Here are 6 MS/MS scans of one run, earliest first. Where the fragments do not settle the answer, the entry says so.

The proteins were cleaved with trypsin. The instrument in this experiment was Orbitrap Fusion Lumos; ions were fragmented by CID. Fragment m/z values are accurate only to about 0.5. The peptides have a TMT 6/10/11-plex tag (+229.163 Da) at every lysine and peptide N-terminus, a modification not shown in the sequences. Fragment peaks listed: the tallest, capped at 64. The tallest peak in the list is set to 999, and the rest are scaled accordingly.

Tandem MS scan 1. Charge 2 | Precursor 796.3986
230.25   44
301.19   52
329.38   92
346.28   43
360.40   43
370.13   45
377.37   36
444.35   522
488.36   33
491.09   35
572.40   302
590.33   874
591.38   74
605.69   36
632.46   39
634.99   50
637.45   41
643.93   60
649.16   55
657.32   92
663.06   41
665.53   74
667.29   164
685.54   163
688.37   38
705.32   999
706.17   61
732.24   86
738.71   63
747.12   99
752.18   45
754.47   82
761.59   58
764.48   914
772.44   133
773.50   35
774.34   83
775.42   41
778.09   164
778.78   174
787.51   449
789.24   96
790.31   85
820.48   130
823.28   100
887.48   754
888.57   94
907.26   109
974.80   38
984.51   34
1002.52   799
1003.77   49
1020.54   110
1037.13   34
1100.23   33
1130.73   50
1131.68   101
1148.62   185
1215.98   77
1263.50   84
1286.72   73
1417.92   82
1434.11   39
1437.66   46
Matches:
#1 VDQLSN(deam)DVNAMR [high]
Elemental formula: C62[13C]4H111N18[15N]O24S
Fragment matches: y_3 377.37, y_5 590.33, y_6 705.32, y_7 820.48, y_8 907.26, y_9 1020.54, y_10 1148.62, y_11 1263.50, y_11++ 632.46, b_1 329.38, b_2 444.35, b_3 572.40, b_4 685.54, b_5 772.44, b_6 887.48, b_7 1002.52, b_10 1286.72, b_11 1417.92, y_6-NH3 688.37, y_10-H2O 1130.73, b_5-H2O 754.47, b_7-H2O 984.51, a_1 301.19, p-H2O++ 787.51, y_5 isotope 591.38, y_6 isotope 706.17, b_5 isotope 773.50, b_6 isotope 888.57

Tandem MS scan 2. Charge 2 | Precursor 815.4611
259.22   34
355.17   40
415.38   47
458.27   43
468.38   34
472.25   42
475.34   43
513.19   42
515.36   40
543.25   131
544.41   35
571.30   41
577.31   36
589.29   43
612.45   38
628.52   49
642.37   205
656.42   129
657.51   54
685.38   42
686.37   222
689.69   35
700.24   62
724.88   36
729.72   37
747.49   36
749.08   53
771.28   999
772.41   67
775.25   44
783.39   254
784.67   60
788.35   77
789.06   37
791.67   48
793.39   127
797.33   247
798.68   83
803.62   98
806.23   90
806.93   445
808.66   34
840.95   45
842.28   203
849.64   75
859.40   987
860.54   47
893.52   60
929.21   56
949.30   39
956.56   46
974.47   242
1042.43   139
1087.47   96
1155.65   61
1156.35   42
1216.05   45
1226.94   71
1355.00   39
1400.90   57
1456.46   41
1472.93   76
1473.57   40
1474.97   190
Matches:
#1 GQQLN(deam)ASIIAQTR [high]
Elemental formula: C66[13C]4H121N20[15N]O23
Fragment matches: y_4 475.34, y_7 788.35, y_8 859.40, y_9 974.47, y_10 1087.47, b_3 543.25, b_4 656.42, b_5 771.28, b_6 842.28, b_7 929.21, b_8 1042.43, b_9 1155.65, y_4-NH3 458.27, y_5-NH3 571.30, y_9-H2O 956.56, a_3 515.36, p-H2O++ 806.23, b_4 isotope 657.51, b_5 isotope 772.41, y_8 isotope 860.54

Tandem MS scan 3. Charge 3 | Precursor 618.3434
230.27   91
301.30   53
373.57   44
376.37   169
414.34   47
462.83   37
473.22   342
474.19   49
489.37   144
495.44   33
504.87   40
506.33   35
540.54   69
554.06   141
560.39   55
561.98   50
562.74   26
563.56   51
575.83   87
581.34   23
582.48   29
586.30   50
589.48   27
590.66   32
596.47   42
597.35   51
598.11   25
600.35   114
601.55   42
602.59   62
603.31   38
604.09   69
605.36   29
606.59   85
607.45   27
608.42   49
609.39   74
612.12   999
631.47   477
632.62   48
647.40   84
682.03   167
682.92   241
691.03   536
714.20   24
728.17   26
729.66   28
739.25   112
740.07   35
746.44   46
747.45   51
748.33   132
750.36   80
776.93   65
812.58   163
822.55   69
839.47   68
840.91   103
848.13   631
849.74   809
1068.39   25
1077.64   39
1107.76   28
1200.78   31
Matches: no peptide assigned

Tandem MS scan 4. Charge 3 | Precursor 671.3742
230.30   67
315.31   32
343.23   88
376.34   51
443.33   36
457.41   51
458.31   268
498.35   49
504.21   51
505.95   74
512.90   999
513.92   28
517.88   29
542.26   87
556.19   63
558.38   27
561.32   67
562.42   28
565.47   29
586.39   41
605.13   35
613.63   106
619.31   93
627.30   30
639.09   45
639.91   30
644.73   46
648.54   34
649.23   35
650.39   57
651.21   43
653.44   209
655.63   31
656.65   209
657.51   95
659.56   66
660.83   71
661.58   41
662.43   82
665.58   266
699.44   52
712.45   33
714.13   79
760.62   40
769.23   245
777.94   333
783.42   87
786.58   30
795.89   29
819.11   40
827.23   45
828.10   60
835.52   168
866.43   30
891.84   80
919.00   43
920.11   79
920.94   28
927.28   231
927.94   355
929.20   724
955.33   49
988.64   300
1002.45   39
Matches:
#1 IDQLSSDVQTLNAK with a sodium ion in place of a proton (+21.982 Da) (unlocalised) [fairly high]
Fragment matches: y_1 376.34, y_9++ 613.63, y_11++ 714.13, y_12++ 777.94, y_13++ 835.52, b_1 343.23, b_2 458.31, b_3 586.39, b_4 699.44, b_5 786.58, b_9++ 619.31, b_12++ 783.42, a_1 315.31, a_3 558.38, p-H2O+++ 665.58

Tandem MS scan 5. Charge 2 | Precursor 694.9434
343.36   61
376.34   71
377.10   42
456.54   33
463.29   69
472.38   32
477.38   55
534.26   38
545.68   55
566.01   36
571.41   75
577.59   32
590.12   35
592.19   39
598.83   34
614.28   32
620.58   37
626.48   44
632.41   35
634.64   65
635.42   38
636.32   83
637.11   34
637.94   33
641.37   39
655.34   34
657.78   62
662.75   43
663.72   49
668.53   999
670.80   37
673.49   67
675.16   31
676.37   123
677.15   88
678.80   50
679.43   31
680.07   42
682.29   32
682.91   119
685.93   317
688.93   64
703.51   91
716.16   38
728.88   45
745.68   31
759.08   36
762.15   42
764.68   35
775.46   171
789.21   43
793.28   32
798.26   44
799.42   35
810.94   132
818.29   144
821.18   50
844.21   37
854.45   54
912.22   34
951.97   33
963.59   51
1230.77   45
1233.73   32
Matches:
#1 LLDN(deam)LLTK [high]
Elemental formula: C58[13C]8H115N11[15N]2O18
Fragment matches: y_1 376.34, y_2 477.38, y_4 703.51, b_1 343.36, b_3 571.41, b_4-H2O 668.53, p-H2O++ 685.93

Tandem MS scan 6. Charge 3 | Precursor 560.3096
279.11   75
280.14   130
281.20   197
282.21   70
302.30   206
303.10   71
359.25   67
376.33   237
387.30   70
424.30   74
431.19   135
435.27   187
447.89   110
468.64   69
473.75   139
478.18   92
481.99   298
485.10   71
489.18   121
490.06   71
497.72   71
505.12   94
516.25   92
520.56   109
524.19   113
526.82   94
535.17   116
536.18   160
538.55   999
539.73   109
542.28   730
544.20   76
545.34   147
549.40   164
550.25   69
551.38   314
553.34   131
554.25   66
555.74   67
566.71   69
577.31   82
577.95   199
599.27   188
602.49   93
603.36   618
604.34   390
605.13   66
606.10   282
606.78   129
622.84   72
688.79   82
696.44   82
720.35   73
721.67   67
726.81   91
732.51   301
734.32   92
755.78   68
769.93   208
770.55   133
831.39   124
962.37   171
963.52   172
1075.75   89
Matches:
#1 EPDYLDIPAFLR isolated at M+1 [high]
Elemental formula: C76[13C]4H121N16[15N]O22
Fragment matches: y_3 435.27, y_5 603.36, y_5++ 302.30, y_7 831.39, b_1 359.25, b_4 734.32, b_6 962.37, b_6++ 481.99, b_7 1075.75, b_7++ 538.55, y_4-NH3 489.18, b_3-H2O 553.34, b_8-H2O++ 577.95